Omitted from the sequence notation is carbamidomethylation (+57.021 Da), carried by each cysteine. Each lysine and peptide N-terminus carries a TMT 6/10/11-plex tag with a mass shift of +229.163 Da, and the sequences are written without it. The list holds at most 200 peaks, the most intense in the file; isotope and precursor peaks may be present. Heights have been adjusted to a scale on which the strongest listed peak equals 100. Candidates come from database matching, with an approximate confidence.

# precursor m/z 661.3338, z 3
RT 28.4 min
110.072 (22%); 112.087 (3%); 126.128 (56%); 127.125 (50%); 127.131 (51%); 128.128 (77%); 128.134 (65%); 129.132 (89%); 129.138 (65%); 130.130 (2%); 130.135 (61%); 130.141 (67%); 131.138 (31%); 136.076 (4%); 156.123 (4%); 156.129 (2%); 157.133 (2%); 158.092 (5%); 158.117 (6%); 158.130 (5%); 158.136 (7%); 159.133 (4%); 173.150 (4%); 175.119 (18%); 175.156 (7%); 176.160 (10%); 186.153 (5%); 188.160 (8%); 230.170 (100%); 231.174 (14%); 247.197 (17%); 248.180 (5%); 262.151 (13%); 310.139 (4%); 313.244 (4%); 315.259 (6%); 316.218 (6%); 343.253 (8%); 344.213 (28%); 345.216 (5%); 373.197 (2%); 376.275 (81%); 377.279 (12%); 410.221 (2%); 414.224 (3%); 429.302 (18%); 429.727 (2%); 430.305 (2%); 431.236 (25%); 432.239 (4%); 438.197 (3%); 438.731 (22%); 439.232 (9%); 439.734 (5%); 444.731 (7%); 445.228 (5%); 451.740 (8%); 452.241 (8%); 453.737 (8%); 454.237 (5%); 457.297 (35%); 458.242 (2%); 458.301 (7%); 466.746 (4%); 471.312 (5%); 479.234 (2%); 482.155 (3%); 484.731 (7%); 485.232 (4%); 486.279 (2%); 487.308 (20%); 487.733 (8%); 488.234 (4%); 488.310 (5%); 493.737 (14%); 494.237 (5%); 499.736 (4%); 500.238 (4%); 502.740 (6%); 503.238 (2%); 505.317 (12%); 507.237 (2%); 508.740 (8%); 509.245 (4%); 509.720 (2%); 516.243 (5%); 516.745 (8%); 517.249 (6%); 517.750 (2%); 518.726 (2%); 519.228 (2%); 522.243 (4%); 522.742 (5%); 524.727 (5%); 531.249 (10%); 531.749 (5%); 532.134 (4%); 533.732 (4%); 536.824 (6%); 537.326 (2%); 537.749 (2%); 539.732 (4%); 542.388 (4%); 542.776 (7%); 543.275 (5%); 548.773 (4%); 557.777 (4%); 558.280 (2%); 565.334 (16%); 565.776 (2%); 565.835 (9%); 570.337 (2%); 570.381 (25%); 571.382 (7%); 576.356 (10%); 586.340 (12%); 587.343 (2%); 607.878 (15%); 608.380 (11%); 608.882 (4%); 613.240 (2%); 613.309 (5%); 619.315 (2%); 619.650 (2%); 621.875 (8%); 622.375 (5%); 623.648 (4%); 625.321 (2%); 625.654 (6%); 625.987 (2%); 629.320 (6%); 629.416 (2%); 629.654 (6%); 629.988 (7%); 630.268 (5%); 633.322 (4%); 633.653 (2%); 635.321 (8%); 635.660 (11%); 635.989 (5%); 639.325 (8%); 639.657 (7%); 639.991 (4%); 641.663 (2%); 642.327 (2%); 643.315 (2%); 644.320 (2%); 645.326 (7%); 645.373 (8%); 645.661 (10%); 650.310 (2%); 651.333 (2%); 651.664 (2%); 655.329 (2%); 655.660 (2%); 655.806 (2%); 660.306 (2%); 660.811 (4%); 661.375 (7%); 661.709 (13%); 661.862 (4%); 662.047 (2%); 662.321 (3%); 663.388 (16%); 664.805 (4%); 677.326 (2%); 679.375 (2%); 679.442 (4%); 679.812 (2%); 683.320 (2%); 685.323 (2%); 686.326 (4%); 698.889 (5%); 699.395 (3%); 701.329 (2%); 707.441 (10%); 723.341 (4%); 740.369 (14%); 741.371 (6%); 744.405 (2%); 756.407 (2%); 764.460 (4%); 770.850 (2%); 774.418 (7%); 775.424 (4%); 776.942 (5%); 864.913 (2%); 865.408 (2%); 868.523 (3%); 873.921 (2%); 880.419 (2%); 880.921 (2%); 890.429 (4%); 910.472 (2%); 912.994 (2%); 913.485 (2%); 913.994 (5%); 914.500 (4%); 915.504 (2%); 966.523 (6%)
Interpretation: NIIHGSDSVESAEK + a calcium ion in place of two protons (+37.947 Da) (site open)
ID confidence: good, 90%
Peaks accounted for: 376.28 y1 | 505.32 y2 | 576.36 y3 | 663.39 y4 | 508.74 y7²⁺ | 344.21 b1 | 457.30 b2 | 570.38 b3 | 707.44 b4 | 764.46 b5 | 966.52 b7 | 487.31 y2-H2O | 645.37 y4-H2O | 499.74 y7-H2O²⁺ | 316.22 a1 | 429.30 a2 | 542.39 a3 | 679.44 a4 | 655.33 precursor-H2O³⁺ | 110.07 Imm-H | 230.17 cleaved tag | 126.13 tag reporter | 127.13 tag reporter | 127.13 tag reporter | 128.13 tag reporter | 128.13 tag reporter | 129.13 tag reporter | 129.14 tag reporter | 130.13 tag reporter | 130.14 tag reporter | 130.14 tag reporter | 131.14 tag reporter | 231.17 cleaved tag+i | 345.22 b1+i | 377.28 y1+i | 430.31 a2+i | 458.30 b2+i | 488.31 y2-H2O+i | 500.24 y7-H2O²⁺+i | 509.25 y7²⁺+i | 571.38 b3+i | 655.66 precursor-H2O³⁺+i

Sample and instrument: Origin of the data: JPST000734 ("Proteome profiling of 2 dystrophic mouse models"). Organism: Mus musculus. Conditions of this sample: strain: C57BL/6 background; material: tibialis anterior muscle; health: mixed: healthy and Duchenne muscular dystrophy models; multiplexed genotypes: wild type, mdx, mdx52 (3 mice each); fraction: IEF fraction 64. The peptides come from proteins digested with trypsin. Acquisition details: instrument Q Exactive, fragmentation HCD.